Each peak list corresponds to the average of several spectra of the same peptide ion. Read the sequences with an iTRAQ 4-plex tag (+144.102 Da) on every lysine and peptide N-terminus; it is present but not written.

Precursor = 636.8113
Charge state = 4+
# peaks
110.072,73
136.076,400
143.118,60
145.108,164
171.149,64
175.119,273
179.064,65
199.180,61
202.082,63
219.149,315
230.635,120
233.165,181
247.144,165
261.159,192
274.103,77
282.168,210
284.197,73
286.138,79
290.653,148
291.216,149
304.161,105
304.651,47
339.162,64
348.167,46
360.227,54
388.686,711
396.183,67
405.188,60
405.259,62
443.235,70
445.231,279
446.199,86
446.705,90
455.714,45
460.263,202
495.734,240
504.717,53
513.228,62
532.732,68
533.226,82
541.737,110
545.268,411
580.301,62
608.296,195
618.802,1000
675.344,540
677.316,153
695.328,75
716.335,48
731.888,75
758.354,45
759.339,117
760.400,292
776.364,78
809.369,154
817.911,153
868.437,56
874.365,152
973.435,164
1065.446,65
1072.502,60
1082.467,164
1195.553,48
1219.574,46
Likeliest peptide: HYYSNTDGLIFVVDSNDRER 99%
Molecular formula: C108[13C]3H166N31[15N]O37; Matched intensity: 93%; Bond coverage: 17 of 19; Residues whose order the peaks leave open: S15-D17
Assigned peaks:
y1	175.119
y2	304.161
y3	460.263
y3 2+	230.635
y6	776.364
y6 2+	388.686
y7 2+	446.199
y8 2+	495.734
y9 2+	545.268
y10 2+	618.802
y11 2+	675.344
y12 2+	731.888
y13 2+	760.400
y14 2+	817.911
y15 2+	868.437
b1	282.168
b2	445.231
b3	608.296
b3 2+	304.651
b4	695.328
b4 2+	348.167
b5	809.369
b5 2+	405.188
b6 2+	455.714
b7 2+	513.228
b8	1082.467
b8 2+	541.737
b9	1195.553
y3-NH3	443.235
y6-H2O	758.354
y6-NH3	759.339
y7-NH3	874.365
y8-NH3	973.435
y9-NH3	1072.502
y10-NH3	1219.574
b4-H2O	677.316
b4-H2O 2+	339.162
b5-H2O 2+	396.183
b6-H2O 2+	446.705
b7-NH3 2+	504.717
b8-NH3	1065.446
b8-H2O 2+	532.732
b8-NH3 2+	533.226
a3	580.301
internal SN	202.082
internal FV-CO	219.149
internal IF-CO	233.165
internal FV	247.144
internal IF	261.159
internal TDG	274.103
internal GLI	284.197
internal DGL	286.138
internal IFV	360.227
Imm-H	110.072
Imm-Y	136.076
whole tag	145.108

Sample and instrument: The sample was taken from Plasmodium falciparum. Fragmentation by HCD.